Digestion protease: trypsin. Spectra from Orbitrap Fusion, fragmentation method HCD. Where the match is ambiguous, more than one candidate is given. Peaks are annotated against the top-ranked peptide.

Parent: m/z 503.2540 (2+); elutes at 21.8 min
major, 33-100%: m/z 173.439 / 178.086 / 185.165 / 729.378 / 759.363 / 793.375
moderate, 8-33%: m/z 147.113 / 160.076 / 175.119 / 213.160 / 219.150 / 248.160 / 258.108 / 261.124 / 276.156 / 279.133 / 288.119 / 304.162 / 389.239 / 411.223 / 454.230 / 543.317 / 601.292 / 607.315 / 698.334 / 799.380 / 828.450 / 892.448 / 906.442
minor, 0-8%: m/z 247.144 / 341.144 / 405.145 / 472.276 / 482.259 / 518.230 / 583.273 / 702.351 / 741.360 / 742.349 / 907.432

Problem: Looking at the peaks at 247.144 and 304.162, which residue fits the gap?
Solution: Gap 57.018: glycine (G), residue mass 57.021.

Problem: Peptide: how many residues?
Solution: Its length is 9 residues.

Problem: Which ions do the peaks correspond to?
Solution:
- 175.119: y_1+ +R
- 601.292: y_5+
- 759.363: y_7+ +GT
- 906.442: y_8+ +F
- 247.144: b_2+ +VF
- 304.162: b_3+ +G
- 702.351: b_7+
- 583.273: y_5-H2O+
- 741.360: y_7-H2O+
- 742.349: y_7-NH3+
- 219.150: a_2+

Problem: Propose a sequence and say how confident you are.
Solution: VFGTPAEER, high, 99%

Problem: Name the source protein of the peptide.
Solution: Peptidase M20 domain-containing protein 2 (CD630_07790, Q189X4), residues 129 to 137.

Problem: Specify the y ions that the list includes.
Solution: y1, y5, y7 and y8.

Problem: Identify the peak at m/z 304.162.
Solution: mz=304.162; ion=b_3+; description=the first 3 residues (VFG), charge 1+

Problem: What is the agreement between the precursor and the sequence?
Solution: Theory gives m/z 503.2536; the error is then +0.7 ppm.